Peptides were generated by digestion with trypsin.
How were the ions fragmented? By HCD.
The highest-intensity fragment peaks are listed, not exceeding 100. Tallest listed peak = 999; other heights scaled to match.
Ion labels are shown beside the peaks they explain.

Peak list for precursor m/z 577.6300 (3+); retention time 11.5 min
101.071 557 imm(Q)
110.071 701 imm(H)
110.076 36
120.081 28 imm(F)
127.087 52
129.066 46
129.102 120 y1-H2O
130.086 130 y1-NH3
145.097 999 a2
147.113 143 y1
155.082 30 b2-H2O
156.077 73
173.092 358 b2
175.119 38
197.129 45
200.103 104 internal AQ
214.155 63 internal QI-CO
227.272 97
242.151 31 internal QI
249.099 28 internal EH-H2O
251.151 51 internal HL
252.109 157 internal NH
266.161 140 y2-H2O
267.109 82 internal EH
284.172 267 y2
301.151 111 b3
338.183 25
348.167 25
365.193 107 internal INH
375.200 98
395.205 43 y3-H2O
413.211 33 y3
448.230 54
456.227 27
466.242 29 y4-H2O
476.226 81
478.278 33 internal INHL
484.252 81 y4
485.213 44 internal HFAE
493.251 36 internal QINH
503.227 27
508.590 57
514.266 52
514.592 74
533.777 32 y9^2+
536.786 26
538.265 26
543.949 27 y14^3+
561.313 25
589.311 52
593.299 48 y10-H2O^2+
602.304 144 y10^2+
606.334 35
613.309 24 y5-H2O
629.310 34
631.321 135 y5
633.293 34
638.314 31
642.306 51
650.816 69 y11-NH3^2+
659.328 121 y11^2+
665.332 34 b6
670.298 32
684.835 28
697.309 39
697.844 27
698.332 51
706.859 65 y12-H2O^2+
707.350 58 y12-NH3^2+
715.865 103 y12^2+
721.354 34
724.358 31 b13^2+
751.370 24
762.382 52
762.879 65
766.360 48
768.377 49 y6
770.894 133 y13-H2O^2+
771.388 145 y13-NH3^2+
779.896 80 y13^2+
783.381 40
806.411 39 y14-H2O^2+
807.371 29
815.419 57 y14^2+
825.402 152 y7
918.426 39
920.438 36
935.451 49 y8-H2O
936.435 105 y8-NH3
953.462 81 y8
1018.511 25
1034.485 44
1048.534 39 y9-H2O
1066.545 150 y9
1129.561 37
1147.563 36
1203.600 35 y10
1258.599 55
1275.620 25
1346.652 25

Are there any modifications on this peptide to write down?
Nope.

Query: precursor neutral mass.
1729.868 Da, calculated as (m/z − 1.00728) × 3.

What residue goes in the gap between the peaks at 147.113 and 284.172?
The step is 137.059; histidine (H) has residue mass 137.059 and matches it.

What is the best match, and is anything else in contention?
1. TAQINHLQGHFAEHK (prob. 0.99)